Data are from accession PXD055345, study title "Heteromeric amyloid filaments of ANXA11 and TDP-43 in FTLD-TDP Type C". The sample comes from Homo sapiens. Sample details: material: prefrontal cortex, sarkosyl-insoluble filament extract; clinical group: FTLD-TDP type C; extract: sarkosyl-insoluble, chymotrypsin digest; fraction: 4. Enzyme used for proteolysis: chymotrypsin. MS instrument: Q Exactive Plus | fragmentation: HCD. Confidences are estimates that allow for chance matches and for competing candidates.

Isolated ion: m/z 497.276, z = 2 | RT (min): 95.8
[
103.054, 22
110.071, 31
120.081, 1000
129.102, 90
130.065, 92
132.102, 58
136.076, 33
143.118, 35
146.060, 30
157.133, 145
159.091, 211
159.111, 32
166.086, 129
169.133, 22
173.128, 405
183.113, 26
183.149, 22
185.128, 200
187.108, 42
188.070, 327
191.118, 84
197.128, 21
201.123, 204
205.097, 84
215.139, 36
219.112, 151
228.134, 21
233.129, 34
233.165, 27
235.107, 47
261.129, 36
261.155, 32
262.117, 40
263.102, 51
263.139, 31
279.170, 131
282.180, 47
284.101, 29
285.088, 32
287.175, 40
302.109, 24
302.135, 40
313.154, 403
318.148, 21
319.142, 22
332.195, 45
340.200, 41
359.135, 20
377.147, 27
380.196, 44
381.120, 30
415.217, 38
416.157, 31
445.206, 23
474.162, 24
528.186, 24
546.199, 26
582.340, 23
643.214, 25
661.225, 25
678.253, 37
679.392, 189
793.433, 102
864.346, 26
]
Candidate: SLNPIRFF
ID confidence: probable, 90%
Mods: none
Molecular formula: C48H72N12O11
Share of listed intensity explained: 47%
Bond coverage: 5 of 7
Protein match: WASH complex subunit 4 (WASHC4, Q2M389)
Protein's organism: Homo sapiens
Residues the ladder does not order: S1-L2, I5-R6
Explained peaks:
[
103.054, 22 <none>
110.071, 31 <none>
120.081, 1000 <imm. F>
129.102, 90 <none>
130.065, 92 <none>
132.102, 58 <none>
136.076, 33 <none>
143.118, 35 <none>
146.060, 30 <none>
157.133, 145 <none>
159.091, 211 <none>
159.111, 32 <none>
166.086, 129 <y1>
169.133, 22 <none>
173.128, 405 <a2>
183.113, 26 <b2-H2O>
183.149, 22 <none>
185.128, 200 <none>
187.108, 42 <none>
188.070, 327 <none>
191.118, 84 <none>
197.128, 21 <none>
201.123, 204 <b2>
205.097, 84 <none>
215.139, 36 <none>
219.112, 151 <none>
228.134, 21 <internal-LN>
233.129, 34 <none>
233.165, 27 <none>
235.107, 47 <none>
261.129, 36 <none>
261.155, 32 <none>
262.117, 40 <none>
263.102, 51 <none>
263.139, 31 <none>
279.170, 131 <none>
282.180, 47 <none>
284.101, 29 <none>
285.088, 32 <none>
287.175, 40 <none>
302.109, 24 <none>
302.135, 40 <none>
313.154, 403 <y2>
318.148, 21 <none>
319.142, 22 <none>
332.195, 45 <none>
340.200, 41 <y5++>
359.135, 20 <none>
377.147, 27 <none>
380.196, 44 <none>
381.120, 30 <none>
415.217, 38 <none>
416.157, 31 <none>
445.206, 23 <none>
474.162, 24 <none>
528.186, 24 <none>
546.199, 26 <none>
582.340, 23 <y4>
643.214, 25 <none>
661.225, 25 <none>
678.253, 37 <none>
679.392, 189 <y5>
793.433, 102 <y6>
864.346, 26 <none>
]